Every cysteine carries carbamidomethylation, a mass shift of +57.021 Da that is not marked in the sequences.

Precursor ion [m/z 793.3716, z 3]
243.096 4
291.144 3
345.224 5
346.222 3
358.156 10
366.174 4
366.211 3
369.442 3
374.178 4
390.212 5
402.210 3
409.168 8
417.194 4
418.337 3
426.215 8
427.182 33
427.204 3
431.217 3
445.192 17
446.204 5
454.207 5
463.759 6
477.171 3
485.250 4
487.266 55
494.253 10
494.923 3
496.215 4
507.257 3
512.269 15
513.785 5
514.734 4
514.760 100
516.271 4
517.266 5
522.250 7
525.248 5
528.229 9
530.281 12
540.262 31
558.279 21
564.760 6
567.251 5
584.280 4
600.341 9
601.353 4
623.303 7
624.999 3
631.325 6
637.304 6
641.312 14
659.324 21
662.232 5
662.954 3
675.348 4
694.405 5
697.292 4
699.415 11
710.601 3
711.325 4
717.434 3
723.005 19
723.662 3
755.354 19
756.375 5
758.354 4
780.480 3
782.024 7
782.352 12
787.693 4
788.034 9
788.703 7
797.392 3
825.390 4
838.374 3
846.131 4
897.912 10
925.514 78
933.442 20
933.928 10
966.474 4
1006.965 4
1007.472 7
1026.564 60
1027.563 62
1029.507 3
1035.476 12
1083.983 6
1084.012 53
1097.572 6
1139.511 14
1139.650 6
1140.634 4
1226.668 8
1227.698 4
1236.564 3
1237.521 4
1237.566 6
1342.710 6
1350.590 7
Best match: NPPGFAFVEFEDPRDAEDAVR - strong, 90%
Modifications: none
Formula: C106H152N28O35
Calculated monoisotopic mass: 2377.0975 Da
Error: -1.9 ppm
Bond coverage: 8 of 20
Organism: Homo sapiens
Observed mass: 2377.093 Da
Order not fixed by the main ion series: F7-D12, P13-D18, A19-R21
Annotated peaks: 291.144 = b3-18, 345.224 = y3, 366.174 = b4, 496.215 = b5-17, 514.760 = y9^2, 567.251 = b6-17, 584.280 = b6, 723.005 = y19^3, 755.354 = y20^3, 787.693 = p-17^3, 788.034 = p-17^3 isotope, 897.912 = y15^2, 933.442 = y16^2, 1006.965 = y17^2, 1007.472 = y17^2 isotope, 1035.476 = y18^2, 1084.012 = y19^2, 1350.590 = b12
Apparently also in the isolation window: ELDSITPEVLPGWK (2+), giving 358.156 = b3, 390.212 = y3, 445.192 = b4, 487.266 = y4, 659.324 = b6, 699.415 = y6, 756.375 = b7, 925.514 = y8, 1026.564 = y9, 1097.572 = b10, 1226.668 = y11

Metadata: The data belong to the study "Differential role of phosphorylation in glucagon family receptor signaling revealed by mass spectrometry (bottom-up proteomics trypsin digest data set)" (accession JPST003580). Species of origin: Homo sapiens. Recorded for this sample: strain: FreeStyle 293-F; material: cells; treatment: biotinylated GCGR agonist; dose: 1 µM; time: 10 min. Proteins were cut into peptides with trypsin.